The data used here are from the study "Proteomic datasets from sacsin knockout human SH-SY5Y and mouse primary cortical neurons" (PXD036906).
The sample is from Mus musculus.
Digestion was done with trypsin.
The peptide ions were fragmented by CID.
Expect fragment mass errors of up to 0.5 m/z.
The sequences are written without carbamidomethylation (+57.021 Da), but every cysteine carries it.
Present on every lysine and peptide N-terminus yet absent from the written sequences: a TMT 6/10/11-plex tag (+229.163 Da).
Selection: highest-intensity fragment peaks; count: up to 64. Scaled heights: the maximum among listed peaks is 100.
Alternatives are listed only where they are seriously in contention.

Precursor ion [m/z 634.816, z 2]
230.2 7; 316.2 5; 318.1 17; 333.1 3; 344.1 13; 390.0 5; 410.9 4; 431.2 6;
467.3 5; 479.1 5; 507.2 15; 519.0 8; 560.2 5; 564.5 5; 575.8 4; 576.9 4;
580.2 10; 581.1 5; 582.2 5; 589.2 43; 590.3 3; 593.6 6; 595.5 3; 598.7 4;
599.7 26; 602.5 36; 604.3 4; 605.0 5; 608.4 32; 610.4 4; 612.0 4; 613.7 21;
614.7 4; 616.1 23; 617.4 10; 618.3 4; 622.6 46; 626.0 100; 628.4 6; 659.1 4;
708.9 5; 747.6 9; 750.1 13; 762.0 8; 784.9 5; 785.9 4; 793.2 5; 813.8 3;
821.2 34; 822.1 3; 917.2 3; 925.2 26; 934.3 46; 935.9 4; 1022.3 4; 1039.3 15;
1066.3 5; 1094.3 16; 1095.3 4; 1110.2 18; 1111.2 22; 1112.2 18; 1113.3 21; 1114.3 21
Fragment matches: 519.0 [y4] | 762.0 [y6] | 925.2 [y7] | 344.1 [b1] | 507.2 [b2] | 750.1 [b4] | 821.2 [b5] | 934.3 [b6] | 1094.3 [b7] | 616.1 [y5-NH3] | 917.2 [b6-NH3] | 479.1 [a2] | 793.2 [a5] | 626.0 [precursor-H2O++] | 822.1 [b5 M+1] | 1095.3 [b7 M+1]
Peptide: NYENALCR
Confidence in the match: near certain
Not ruled out: nothing close
Modified residues: only the fixed ones; Chemical formula: C50[13C]4H86N15[15N]O17S; Calculated mass: 1267.6182 Da; Explained intensity: 39%; From protein: Cytochrome c oxidase assembly protein COX19 (Cox19, Q8K0C8); Protein positions: 45-52; Organism: Mus musculus